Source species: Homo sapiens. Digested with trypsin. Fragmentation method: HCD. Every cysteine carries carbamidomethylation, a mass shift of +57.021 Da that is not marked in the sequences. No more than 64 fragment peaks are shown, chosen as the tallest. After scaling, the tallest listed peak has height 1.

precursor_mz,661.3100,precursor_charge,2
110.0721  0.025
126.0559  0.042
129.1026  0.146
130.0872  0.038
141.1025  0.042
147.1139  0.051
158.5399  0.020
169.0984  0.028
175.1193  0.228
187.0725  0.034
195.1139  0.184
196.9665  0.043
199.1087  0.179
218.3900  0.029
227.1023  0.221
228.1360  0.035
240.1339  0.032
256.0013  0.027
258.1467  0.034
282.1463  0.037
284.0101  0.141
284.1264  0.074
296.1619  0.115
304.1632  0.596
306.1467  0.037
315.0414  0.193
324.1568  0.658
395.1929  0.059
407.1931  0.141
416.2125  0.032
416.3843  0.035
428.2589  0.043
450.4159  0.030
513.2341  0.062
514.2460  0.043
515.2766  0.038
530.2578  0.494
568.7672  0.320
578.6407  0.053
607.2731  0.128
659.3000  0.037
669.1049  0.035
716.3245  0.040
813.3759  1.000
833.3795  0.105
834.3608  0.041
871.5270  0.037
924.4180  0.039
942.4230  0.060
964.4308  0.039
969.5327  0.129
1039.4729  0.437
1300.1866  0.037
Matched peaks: {"y1": 175.1193, "y2": 304.1632, "y4": 530.2578, "y5": 659.3000, "y6": 716.3245, "y7": 813.3759, "y7^2+": 407.1931, "y8": 942.4230, "y9": 1039.4729, "y10^2+": 568.7672, "y4-NH3": 513.2341, "y8-H2O": 924.4180, "internal AP-CO": 141.1025, "internal AP": 169.0984, "internal GE": 187.0725, "internal PP": 195.1139, "internal PE-CO": 199.1087, "internal PE": 227.1023, "internal EPG": 284.1264, "internal PPE-H2O": 306.1467, "internal PPE": 324.1568, "internal APPE": 395.1929, "internal PPEPGE": 607.2731}
Ranking: {"[Carbamyl]-AAPPEPGEPEER": 0.99}
Calculated mass: 1320.5946 Da; From protein: Cytochrome c oxidase assembly protein COX20, mitochondrial (COX20, Q5RI15); Residues: 2-13; Protein's organism: Homo sapiens